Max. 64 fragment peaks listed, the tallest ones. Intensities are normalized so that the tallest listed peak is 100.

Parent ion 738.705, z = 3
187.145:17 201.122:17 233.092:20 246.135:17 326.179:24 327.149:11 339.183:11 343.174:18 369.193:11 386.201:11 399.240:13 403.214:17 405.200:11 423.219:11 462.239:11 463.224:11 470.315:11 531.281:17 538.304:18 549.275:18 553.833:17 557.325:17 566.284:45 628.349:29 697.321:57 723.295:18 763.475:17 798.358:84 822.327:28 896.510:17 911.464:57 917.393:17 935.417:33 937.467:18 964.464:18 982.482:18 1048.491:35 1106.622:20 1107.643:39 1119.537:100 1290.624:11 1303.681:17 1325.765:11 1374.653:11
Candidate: (pyro)-QNEQMHALLAIALTMYPMR
Assignment confidence: 0.90
Modifications: cyclisation to pyroglutamate on the N-terminus
Bonds covered: 10 of 18
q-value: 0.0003
Species: Homo sapiens
Order not shown by the fragments: Q1-A7, P17-R19
Fragment ions: y3 at 403.214 | y4 at 566.284 | y5 at 697.321 | y6 at 798.358 | b7 at 822.327 | y7 at 911.464 | b8-H2O at 917.393 | b8 at 935.417 | y8-H2O at 964.464 | y8 at 982.482 | b9 at 1048.491 | b10 at 1119.537 | b12 at 1303.681

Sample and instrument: Organism of origin: Homo sapiens. Protease for the digest: trypsin. Instrument for these spectra: TripleTOF 5600.